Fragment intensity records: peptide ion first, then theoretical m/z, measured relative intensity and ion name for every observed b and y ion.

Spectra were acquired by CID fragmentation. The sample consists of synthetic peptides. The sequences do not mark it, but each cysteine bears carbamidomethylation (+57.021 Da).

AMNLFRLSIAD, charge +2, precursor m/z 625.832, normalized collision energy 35
1046.58[999] b9
559.31[812] b10(2+)
933.50[603] b8
821.45[520] y7
523.79[500] b9(2+)
934.54[395] y8
846.47[354] b7
1048.58[270] y9
674.38[250] y6
733.38[250] b6
205.08[208] y2
318.17[187] y3
524.79[187] y9(2+)
577.28[187] b5
590.31[187] y10(2+)
430.21[166] b4
518.28[166] y5
405.20[125] y4
467.77[125] y8(2+)
317.13[104] b3
203.08[83] b2
411.23[42] y7(2+)
423.74[42] b7(2+)
367.19[21] b6(2+)
1117.62[21] b10

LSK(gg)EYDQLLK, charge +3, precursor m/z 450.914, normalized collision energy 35
619.32[999] y9(2+)
575.81[430] y8(2+)
616.37[390] y5
390.22[260] y6(2+)
425.70[250] b6(2+)
501.34[240] y4
373.28[160] y3
368.19[150] b5(2+)
779.43[140] y6
546.27[130] b8(2+)
572.30[120] b4
260.20[110] y2
286.66[110] b4(2+)
201.12[100] b2
602.81[100] b9(2+)
147.11[90] y1
489.73[70] b7(2+)
308.69[60] y5(2+)
735.37[40] b5
1091.54[30] b8
130.60[20] y2(2+)
251.17[20] y4(2+)
443.26[20] b3
850.39[20] b6
908.47[20] y7
978.45[20] b7

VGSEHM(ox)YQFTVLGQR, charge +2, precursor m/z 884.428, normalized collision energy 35
820.33[999] b7
1111.59[916] y9
698.35[749] y11(2+)
948.53[749] y8
473.28[500] y4
673.40[500] y6
1258.62[416] y10
360.20[333] y3
510.23[333] b5
572.35[333] y5
806.38[333] y13(2+)
834.89[333] y14(2+)
657.27[250] b6
733.34[250] b13(2+)
797.37[250] b14(2+)
1095.46[250] b9
1295.57[250] b11
1408.66[250] b12
762.87[166] y12(2+)
474.70[83] b8(2+)
556.30[83] y9(2+)
629.82[83] y10(2+)
648.29[83] b11(2+)
1196.50[83] b10
1395.68[83] y11
1593.74[83] b14

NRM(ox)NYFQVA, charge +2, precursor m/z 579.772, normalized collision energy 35
535.25[999] b8(2+)
485.71[170] b7(2+)
970.42[140] b7
695.29[70] b5
842.36[60] b6
464.25[40] y4
189.12[30] y2
317.18[20] y3
421.68[10] b6(2+)

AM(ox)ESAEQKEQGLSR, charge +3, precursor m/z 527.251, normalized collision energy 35
432.26[999] y4
510.72[699] b9(2+)
574.75[579] b10(2+)
560.32[549] y5
689.36[370] y6
262.15[340] y2
446.20[330] b8(2+)
763.29[310] b7
603.26[260] b11(2+)
409.23[240] y7(2+)
659.80[220] b12(2+)
375.24[180] y3
703.32[180] b13(2+)
891.39[140] b8
635.23[110] b6
817.45[80] y7
280.66[70] y5(2+)
473.26[70] y8(2+)
681.34[70] y12(2+)
345.18[60] y6(2+)
1020.43[60] b9
616.82[50] y11(2+)
175.12[40] y1
348.12[30] b3
435.15[20] b4
537.78[10] y9(2+)

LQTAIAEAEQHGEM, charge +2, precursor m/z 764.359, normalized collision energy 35
689.83[999] b13(2+)
1001.40[619] y9
1286.57[280] y12
930.36[250] y8
801.32[230] y7
730.28[190] y6
1114.48[190] y10
527.32[130] b5
1185.52[120] y11
727.40[90] b7
798.44[80] b8
598.36[70] b6
601.24[70] y5
242.15[60] b2
414.23[60] b4
473.18[60] y4
625.31[60] b12(2+)
927.48[60] b9
343.20[40] b3
596.80[40] b11(2+)
1055.54[40] b10
707.82[30] y13(2+)
1192.60[30] b11
557.75[20] y10(2+)
643.79[20] y12(2+)
1249.62[20] b12
1378.66[20] b13
593.26[10] y11(2+)

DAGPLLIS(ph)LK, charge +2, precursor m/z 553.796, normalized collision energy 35
460.76[999] y8(2+)
427.20[599] y3
540.28[539] y4
920.52[390] y8
432.25[360] y7(2+)
680.40[320] b7
863.50[300] y7
567.31[280] b6
653.36[230] y5
496.28[170] y9(2+)
383.73[160] y6(2+)
454.23[130] b5
187.07[110] b2
244.09[100] b3
766.45[70] y6
260.20[50] y2
960.48[40] b9
327.19[20] y5(2+)
847.40[20] b8
341.15[10] b4

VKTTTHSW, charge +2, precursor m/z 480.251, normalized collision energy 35
732.33[999] y6
228.17[351] b2
430.72[296] y7(2+)
292.13[185] y2
668.37[185] b6
378.21[148] b7(2+)
631.28[130] y5
755.40[130] b7
205.10[92] y1
329.22[55] b3
429.19[55] y3
530.24[55] y4
531.31[37] b5